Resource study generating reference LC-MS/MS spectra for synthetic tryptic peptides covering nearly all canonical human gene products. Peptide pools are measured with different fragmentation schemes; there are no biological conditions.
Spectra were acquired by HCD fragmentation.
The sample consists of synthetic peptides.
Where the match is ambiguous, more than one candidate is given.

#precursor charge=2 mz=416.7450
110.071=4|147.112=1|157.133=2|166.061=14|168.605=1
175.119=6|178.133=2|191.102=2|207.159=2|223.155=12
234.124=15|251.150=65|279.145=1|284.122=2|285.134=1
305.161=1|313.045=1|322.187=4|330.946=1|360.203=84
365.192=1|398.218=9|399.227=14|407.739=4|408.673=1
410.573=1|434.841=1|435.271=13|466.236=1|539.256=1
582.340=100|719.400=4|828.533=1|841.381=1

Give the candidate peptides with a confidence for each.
{"LHFIFR": "99%"}

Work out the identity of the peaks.
175.119 is y1; 322.187 is y2; 435.271 is y3; 582.340 is y4; 719.400 is y5; 360.203 is y5++; 251.150 is b2; 398.218 is b3; 305.161 is y2-NH3; 223.155 is a2; 407.739 is p-H2O++; 285.134 is int(HF); 110.071 is immonium H

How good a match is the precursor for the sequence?
Calculated m/z: 416.7450; error: -0.1 ppm.